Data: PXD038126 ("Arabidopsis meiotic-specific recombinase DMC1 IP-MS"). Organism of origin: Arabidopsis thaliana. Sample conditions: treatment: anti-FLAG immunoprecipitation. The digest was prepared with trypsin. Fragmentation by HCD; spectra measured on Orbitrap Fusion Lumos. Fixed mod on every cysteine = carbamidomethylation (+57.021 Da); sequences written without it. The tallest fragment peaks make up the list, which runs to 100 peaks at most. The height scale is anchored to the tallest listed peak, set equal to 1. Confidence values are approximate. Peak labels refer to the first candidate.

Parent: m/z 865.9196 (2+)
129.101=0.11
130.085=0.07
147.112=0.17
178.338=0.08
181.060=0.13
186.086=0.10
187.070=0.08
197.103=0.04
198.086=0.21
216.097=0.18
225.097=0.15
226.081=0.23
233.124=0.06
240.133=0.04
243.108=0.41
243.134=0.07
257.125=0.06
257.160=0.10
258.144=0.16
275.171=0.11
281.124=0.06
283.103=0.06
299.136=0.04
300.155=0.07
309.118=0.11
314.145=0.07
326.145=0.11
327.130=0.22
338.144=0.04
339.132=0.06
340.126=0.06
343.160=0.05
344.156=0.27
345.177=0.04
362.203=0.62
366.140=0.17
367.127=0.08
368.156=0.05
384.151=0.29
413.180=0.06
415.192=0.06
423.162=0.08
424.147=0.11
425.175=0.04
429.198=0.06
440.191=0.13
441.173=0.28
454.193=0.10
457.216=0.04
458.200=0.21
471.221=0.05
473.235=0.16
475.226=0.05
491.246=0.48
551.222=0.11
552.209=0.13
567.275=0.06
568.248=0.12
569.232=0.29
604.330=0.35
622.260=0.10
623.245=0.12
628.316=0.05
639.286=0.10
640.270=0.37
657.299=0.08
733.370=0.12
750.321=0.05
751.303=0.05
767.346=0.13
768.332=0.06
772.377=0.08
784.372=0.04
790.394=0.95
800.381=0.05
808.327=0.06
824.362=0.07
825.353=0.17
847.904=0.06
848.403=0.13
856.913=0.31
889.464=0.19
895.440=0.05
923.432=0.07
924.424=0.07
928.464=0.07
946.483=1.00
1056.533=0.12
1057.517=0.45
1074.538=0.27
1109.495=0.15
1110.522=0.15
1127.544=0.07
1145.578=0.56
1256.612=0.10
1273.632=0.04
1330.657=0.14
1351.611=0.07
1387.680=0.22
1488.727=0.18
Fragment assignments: 129.101: y1-H2O | 130.085: y1-NH3 | 147.112: y1 | 186.086: GQ internal | 187.070: GE internal | 198.086: NT-H2O internal | 216.097: NT internal | 225.097: b2-H2O | 226.081: b2-NH3 | 243.108: b2 | 243.134: EI internal | 257.125: GQA internal | 257.160: y2-H2O | 258.144: y2-NH3 | 275.171: y2 | 300.155: GEI internal | 314.145: GGQA internal | 326.145: b3-H2O | 327.130: b3-NH3 | 343.160: GVGE internal | 344.156: b3 | 345.177: y3-NH3 | 362.203: y3 | 384.151: b4-NH3 | 429.198: GEIE internal | 440.191: b5-H2O | 441.173: b5-NH3 | 458.200: b5 | 473.235: y4-H2O | 491.246: y4 | 568.248: b6-H2O | 569.232: b6-NH3 | 604.330: y5 | 628.316: y12-H2O 2+ | 639.286: b7-H2O | 640.270: b7-NH3 | 657.299: b7 | 733.370: y6 | 767.346: b8-H2O | 768.332: b8-NH3 | 772.377: y7-H2O | 790.394: y7 | 824.362: b9-H2O | 825.353: b9-NH3 | 856.913: parent-H2O 2+ | 889.464: y8 | 923.432: b10-H2O | 924.424: b10-NH3 | 928.464: y9-H2O | 946.483: y9 | 1056.533: y10-H2O | 1057.517: y10-NH3 | 1074.538: y10 | 1109.495: b12-H2O | 1145.578: y11 | 1256.612: y12-NH3 | 1273.632: y12 | 1330.657: y13 | 1351.611: b14-H2O | 1387.680: y14 | 1488.727: y15
Proposed peptide: QNTGGQAQGVGEIESQK
Certainty: 99%
Other candidates: -
Modified residues: none
Molecular formula: C69H115N23O29
Calculated monoisotopic mass: 1729.8231 Da
Mass error: +0.9 ppm
Explained intensity: 81%
Backbone bonds with an ion: 15 of 16
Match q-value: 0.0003
Observed mass: 1729.825 Da
Order taken from the database: Q1-N2